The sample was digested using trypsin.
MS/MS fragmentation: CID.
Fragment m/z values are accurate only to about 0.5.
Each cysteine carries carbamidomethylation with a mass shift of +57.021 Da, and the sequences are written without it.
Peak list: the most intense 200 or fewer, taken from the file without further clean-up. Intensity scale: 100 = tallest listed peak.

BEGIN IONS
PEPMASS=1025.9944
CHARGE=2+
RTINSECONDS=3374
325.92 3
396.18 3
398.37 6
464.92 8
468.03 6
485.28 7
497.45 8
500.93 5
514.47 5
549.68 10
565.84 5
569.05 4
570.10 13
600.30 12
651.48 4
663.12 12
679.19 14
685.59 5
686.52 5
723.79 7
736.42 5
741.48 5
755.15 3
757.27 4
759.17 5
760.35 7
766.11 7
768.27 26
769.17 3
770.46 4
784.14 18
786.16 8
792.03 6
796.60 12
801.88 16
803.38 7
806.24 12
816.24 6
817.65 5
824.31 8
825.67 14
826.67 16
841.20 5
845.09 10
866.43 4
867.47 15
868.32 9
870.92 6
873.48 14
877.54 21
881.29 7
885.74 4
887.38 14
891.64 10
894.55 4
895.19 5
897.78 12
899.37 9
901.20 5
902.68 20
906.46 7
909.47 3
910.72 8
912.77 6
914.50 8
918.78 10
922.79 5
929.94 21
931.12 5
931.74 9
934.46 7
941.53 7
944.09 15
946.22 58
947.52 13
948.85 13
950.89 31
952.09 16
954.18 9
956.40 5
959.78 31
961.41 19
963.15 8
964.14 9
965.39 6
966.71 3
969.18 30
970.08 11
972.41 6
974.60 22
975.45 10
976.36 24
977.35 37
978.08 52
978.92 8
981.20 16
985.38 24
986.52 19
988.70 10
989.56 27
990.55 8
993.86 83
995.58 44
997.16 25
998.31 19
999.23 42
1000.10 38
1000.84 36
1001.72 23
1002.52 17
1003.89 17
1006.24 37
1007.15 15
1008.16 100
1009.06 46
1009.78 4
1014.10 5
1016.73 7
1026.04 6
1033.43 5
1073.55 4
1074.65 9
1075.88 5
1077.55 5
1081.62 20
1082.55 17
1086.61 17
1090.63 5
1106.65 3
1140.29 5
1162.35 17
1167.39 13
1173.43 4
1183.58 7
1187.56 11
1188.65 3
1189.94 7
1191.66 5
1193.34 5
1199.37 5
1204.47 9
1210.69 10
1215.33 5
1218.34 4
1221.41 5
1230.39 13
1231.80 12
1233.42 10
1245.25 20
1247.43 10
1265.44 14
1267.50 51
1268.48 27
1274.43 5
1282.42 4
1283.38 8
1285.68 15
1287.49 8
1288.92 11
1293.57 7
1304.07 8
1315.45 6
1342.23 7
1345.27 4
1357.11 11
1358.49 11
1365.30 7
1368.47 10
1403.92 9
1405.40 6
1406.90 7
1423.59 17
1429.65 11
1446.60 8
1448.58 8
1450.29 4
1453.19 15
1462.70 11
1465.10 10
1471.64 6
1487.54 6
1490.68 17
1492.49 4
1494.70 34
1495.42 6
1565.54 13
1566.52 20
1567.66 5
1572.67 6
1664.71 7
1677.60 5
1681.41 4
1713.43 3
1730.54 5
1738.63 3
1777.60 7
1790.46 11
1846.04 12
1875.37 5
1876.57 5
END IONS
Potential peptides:
#1 VAAEN(deam)AAGVGEPSEPSVFYR (possible, 50%)
#2 VAAENAAGVGEPSEPSVFYR at M+1 (unlikely, 5%)
The 1 Da shift has two readings: isotope or deamidation.
Peak assignments under the best match: y11 = 1267.50 | y14 = 1494.70 | y11 13C = 1268.48 | y6 = 768.27 | y19^2+ = 976.36 | b17 = 1566.52 | y9 = 1081.62 | b9 = 784.14 | y9 13C = 1082.55 | y13 = 1423.59 | b14-18 = 1265.44 | y15 = 1565.54 | a7 = 600.30 | y10 = 1210.69 | b10-17 = 824.31 | b14 = 1283.38 | y3 = 485.28 | b17 13C = 1567.66 | y6 13C = 769.17